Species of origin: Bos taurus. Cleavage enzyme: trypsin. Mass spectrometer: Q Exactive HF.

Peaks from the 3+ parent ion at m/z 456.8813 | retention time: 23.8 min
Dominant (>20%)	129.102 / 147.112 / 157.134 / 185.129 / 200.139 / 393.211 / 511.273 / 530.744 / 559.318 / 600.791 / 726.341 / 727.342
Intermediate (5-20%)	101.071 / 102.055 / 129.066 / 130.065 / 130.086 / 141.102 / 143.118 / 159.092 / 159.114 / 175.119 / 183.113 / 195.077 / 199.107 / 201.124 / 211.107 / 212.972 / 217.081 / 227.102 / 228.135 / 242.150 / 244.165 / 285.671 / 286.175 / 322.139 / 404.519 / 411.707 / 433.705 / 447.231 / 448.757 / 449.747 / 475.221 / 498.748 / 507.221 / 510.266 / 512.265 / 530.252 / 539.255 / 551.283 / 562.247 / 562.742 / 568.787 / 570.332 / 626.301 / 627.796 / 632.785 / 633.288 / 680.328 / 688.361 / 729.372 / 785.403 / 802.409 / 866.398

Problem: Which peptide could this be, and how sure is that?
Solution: NLQM[Oxidation]WEEM[Oxidation]KK, 0.99

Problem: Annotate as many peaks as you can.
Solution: {"a2": 200.139, "y1-H2O": 129.102, "y1": 147.112, "y8-NH3²⁺": 562.742, "y8-H2O²⁺": 562.247, "imm Q": 101.071, "y7-CH4SO²⁺": 475.221, "y5": 680.328, "y1-NH3": 130.086, "y7²⁺": 507.221, "y6": 866.398, "imm E": 102.055, "y6²⁺": 433.705, "y9²⁺": 627.796, "b2-NH3": 211.107, "y6-CH4SO": 802.409, "b2": 228.135, "y4": 551.283, "imm W": 159.092}

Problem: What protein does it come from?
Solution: Bifunctional glutamate/proline--tRNA ligase (EPRS1, A0AAA9TMZ2), residues 319 to 328.

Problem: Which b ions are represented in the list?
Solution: b2.